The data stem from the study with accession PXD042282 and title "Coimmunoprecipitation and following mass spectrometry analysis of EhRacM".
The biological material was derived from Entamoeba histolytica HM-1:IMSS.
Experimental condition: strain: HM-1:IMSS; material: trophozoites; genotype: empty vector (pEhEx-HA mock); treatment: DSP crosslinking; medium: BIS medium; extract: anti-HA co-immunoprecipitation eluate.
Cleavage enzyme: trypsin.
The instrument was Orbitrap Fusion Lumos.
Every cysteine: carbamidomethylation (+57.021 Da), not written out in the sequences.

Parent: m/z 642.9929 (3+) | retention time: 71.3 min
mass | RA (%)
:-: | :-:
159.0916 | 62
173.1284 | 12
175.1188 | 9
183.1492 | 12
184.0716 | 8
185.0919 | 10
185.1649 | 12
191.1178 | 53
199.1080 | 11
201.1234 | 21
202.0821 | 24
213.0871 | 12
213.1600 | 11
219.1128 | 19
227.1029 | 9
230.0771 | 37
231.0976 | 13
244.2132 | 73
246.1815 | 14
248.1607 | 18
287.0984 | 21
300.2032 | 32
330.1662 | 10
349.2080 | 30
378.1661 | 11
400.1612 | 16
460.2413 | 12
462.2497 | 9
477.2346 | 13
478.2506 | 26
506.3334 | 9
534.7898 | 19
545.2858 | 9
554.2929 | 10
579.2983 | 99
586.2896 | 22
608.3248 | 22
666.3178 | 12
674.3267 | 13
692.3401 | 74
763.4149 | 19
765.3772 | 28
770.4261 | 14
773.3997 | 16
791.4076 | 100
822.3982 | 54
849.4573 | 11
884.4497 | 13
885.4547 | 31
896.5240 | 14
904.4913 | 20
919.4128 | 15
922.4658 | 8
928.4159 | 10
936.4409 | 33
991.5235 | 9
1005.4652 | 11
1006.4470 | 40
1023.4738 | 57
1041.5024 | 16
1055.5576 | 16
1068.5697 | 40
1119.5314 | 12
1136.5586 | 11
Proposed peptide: KWFTEVLSNGWTETTK
Chance of being right: 0.99
Lower-ranked matches: none found
Intensity explained: 62% | Cleavages seen: 11 of 15 | Source protein: START domain-containing protein (EHI_161070, C4M2S3) | Protein's organism: Entamoeba histolytica | Observed mass: 1925.957 Da
Peak identities:
Imm-W: 159.0916
LS-CO internal: 173.1284
SN-H2O internal: 184.0716
VL-CO internal: 185.1649
LS internal: 201.1234
SN internal: 202.0821
TE-H2O internal: 213.0871
VL internal: 213.1600
TE internal: 231.0976
y2: 248.1607
TEV internal: 330.1662
y3: 349.2080
FTE internal: 378.1661
y4-H2O: 460.2413
b3: 462.2497
FTEV internal: 477.2346
y4: 478.2506
b4-H2O: 545.2858
y5: 579.2983
b11-NH3²⁺: 666.3178
b5-H2O: 674.3267
b5: 692.3401
a6: 763.4149
y6: 765.3772
b6-H2O: 773.3997
b6: 791.4076
y7: 822.3982
b7: 904.4913
y8-NH3: 919.4128
y8: 936.4409
b8: 991.5235
y9-H2O: 1005.4652
y9-NH3: 1006.4470
y9: 1023.4738
y10-NH3: 1119.5314
y10: 1136.5586
Probably mixed in: AFGDFKDFLVK (2+), giving b2 219.1128, y2 246.1815, y4 506.3334, y7 896.5240, b8 928.4159, b9 1041.5024, y9 1068.5697